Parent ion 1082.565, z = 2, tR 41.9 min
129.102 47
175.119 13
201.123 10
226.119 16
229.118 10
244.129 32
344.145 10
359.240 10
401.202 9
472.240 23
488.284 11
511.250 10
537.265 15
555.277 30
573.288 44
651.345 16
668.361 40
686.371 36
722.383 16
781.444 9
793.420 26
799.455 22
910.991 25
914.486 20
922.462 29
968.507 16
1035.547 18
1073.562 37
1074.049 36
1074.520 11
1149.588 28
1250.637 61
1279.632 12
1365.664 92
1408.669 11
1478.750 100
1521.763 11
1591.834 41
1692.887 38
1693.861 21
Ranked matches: {"DLDKTILDTNLEAAYEIAR": "near certain, 99%"}
PTMs: none
Chemical formula: C94H154N24O34
Matched intensity: 85%
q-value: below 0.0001
Source protein: Ribonuclease G (Amuc_0541, B2UP09)
Position in protein: 327-345
Protein's organism: Akkermansia muciniphila
Stretches of unproven order: D1-L2, I17-A18
Peak annotations: y1 (175.119); y3 (359.240); y4 (488.284); y5 (651.345); y6 (722.383); y7 (793.420); y8 (922.462); y9 (1035.547); y10 (1149.588); y11 (1250.637); y12 (1365.664); y13 (1478.750); y14 (1591.834); y15 (1692.887); y16^2+ (910.991); y17^2+ (968.507); b2 (229.118); b3 (344.145); b4 (472.240); b5 (573.288); b6 (686.371); b7 (799.455); b8 (914.486); b5-H2O (555.277); b6-H2O (668.361); b7-H2O (781.444); a2 (201.123); precursor-H2O^2+ (1073.562); precursor-NH3^2+ (1074.049); internal DK (244.129)
Probably mixed in: AIDTLKLEGDEATGAQIVYR, charge 2, m/z 1082.07; its peaks: b4 (401.202); y12 (1279.632); y13 (1408.669); y14 (1521.763)

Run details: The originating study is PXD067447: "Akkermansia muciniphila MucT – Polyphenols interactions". Species of origin: Akkermansia muciniphila ATCC BAA-835. The sample: strain: MucT (ATCC BAA-835); material: cells; medium: basal medium; treatment: vehicle control; time: 12 h. enzyme=trypsin. For these measurements the instrument was Orbitrap Exploris 480 and fragmentation was done by HCD.